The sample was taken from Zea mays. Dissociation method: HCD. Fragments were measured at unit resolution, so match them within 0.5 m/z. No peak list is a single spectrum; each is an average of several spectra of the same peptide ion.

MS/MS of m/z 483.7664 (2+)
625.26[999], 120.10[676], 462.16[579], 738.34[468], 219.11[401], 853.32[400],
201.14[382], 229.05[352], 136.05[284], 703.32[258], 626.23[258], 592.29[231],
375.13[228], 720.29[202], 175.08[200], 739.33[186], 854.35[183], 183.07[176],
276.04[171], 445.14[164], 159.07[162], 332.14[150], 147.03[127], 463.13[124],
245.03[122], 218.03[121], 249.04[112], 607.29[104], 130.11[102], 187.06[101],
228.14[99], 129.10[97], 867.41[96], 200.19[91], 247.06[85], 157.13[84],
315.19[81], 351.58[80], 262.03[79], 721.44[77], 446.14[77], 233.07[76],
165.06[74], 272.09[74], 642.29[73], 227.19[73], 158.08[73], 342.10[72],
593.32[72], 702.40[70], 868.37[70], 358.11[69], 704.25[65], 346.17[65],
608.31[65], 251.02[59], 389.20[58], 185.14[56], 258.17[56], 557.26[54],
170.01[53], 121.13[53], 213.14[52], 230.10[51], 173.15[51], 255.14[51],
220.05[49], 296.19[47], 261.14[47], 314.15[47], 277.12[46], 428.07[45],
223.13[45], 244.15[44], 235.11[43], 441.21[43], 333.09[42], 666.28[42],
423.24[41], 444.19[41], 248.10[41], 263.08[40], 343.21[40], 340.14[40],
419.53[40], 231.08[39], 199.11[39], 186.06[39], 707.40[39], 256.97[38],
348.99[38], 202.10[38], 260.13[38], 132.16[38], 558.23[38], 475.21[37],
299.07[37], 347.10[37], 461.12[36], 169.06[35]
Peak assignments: y1 +R (175.08), y2 +S (262.03), y3 +L (375.13), y4 +S (462.16), y5 +Y (625.26), y6 +I (738.34), y7 +D (853.32), b2 +LD (229.05), b3 +I (342.10), b5 +YS (592.29), y1-H2O (157.13), y2-NH3 (245.03), y3-NH3 (358.11), y4-H2O (444.19), y4-NH3 (445.14), y5-H2O (607.29), y6-H2O (720.29), a2 (201.14), a3 (314.15), immonium Y (136.05), y4 isotope (463.13), b5 isotope (593.32), y5 isotope (626.23), y6-H2O isotope (721.44), y6 isotope (739.33), y7 isotope (854.35)
Plausible peptides:
- LDIYSLSR - firm, 99%
Theoretical neutral mass: 965.5182 Da
Explained intensity: 50%
Cleavages seen: 7 of 7
Residues whose order the peaks leave open: none